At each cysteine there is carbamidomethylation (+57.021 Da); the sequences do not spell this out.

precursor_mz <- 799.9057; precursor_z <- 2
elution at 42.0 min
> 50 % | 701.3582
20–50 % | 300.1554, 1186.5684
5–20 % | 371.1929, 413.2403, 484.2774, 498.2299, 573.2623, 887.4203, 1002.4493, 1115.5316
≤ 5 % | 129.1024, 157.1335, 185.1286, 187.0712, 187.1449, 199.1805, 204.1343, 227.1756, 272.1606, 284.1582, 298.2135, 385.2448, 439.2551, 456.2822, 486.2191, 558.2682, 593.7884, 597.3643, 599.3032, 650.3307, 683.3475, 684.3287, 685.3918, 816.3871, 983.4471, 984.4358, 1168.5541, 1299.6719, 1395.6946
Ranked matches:
  ADIIALDADPREDGK (prob. 0.99)
Mods: none
Intensity explained: 90%
Cleavages seen: 9 of 14
Protein: Amidohydrolase-related domain-containing protein (SMACR_05765, A0A8S8ZPP5)
Position in protein: 423-437
Observed mass: 1597.797 Da
Assignments: y1-H2O (129.10); internal IA-CO (157.13); internal IA (185.13); b2 (187.07); internal II-CO (199.18); y2 (204.13); internal II (227.18); a3 (272.16); internal IIA (298.21); b3 (300.16); internal ALDA (371.19); a4 (385.24); b4 (413.24); a5 (456.28); b5 (484.28); internal DPRE (498.23); y10 2+ (558.27); y11 2+ (593.79); b6 (597.36); y12 2+ (650.33); y6-H2O (683.35); y6-NH3 (684.33); y6 (701.36); y7 (816.39); y8 (887.42); y9-H2O (984.44); y9 (1002.45); y10 (1115.53); y11-H2O (1168.55); y11 (1186.57)

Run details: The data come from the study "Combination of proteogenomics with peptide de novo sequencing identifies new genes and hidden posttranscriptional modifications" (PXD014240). Sample organism: Sordaria macrospora. The sample: strain: R19027 (wild type); genotype: wild type; genome: PRJNA391581; material: mycelium; time: 7 days; medium: BMM liquid medium; method: trypsin digestion, pH 8. The digesting enzyme was trypsin.